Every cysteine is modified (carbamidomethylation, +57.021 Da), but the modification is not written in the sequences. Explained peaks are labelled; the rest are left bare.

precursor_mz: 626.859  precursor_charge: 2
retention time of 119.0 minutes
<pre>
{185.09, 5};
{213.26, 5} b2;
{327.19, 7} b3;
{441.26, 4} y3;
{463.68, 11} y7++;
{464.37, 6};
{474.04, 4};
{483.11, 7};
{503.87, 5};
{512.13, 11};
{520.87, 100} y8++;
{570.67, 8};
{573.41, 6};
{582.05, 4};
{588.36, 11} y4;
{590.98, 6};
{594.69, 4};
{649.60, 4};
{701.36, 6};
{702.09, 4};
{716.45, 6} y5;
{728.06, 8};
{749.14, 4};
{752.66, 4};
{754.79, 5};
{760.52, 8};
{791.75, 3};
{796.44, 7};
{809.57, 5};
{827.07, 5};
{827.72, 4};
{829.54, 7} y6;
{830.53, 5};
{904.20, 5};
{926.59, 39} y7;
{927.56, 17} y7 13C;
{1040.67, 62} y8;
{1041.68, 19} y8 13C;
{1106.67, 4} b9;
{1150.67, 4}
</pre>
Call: LVNPLQFFFK
Probability correct: 0.99
Runners-up: none
Elemental formula: C64H93N13O13; Theoretical neutral mass: 1251.7016 Da; Intensity explained: 67%; Cleavages seen: 7 of 9; Measured neutral mass: 1251.703 Da; Order not shown by the fragments: L1-V2

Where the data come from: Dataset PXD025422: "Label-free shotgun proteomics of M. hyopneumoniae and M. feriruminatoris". Species in the dataset: Mesomycoplasma hyopneumoniae 232 and Mycoplasma feriruminatoris. Whole-proteome label-free shotgun comparison of a slow-growing mycoplasma (M. hyopneumoniae) and a fast-growing one (M. feriruminatoris) to study proteome features linked to growth rate. Cells of each species were grown in their own medium, lysed with urea or SDS buffer, with two biological replicates per condition and species. The sample: strain: 232; material: cells; medium: Hayflick medium without glucose with 0.5% sodium pyruvate; time: 48 h growth. Proteins were subjected to digestion with trypsin. The fragmentation method was CID, and the measurements were made on LTQ Orbitrap Velos. The fragment scans are low resolution (about ±0.5 m/z).